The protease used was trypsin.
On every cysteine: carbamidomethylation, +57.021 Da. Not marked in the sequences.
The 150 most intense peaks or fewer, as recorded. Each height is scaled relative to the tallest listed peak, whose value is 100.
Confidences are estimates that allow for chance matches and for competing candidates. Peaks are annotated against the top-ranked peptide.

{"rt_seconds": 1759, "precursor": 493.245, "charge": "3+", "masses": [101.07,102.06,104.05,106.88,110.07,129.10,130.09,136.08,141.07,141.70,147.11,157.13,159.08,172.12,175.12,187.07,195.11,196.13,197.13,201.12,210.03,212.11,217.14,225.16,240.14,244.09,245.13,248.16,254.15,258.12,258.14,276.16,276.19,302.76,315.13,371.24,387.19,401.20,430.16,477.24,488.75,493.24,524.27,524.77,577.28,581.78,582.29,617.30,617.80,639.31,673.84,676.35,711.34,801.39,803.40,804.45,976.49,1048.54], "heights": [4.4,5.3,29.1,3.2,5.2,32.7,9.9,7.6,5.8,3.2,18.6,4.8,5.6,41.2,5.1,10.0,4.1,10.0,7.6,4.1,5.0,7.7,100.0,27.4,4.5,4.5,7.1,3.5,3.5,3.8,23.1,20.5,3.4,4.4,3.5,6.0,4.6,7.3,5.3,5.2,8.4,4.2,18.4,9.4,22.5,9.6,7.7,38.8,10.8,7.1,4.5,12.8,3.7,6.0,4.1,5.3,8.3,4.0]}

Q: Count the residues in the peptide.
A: It has 14 residues.

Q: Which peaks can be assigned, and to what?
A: immonium E 102.06 | immonium M 104.05 | y_1-H2O 129.10 | y_1-NH3 130.09 | y_1 147.11 | int AD-CO 159.08 | int AD 187.07 | int VT 201.12 | a_2 217.14 | int DAG 244.09 | b_2 245.13 | y_2-H2O 258.14 | y_2 276.16 | int ADAG 315.13 | y_3-H2O 387.19 | y_9²⁺ 488.75 | y_10²⁺ 524.27 | y_10²⁺+i 524.77 | y_5 577.28 | y_11²⁺ 581.78 | y_12²⁺ 617.30 | y_12²⁺+i 617.80 | y_13²⁺ 673.84 | y_6 676.35 | y_7 804.45 | y_9 976.49

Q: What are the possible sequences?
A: MIADAGDKVTAEEK
Reliability: secure, 99%

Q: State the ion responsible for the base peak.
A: Ion a_2 is the peak at m/z 217.14: the first 2 residues (MI), charge 1+, minus CO.

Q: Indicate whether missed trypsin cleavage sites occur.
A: Yes: after K8 (1 in all).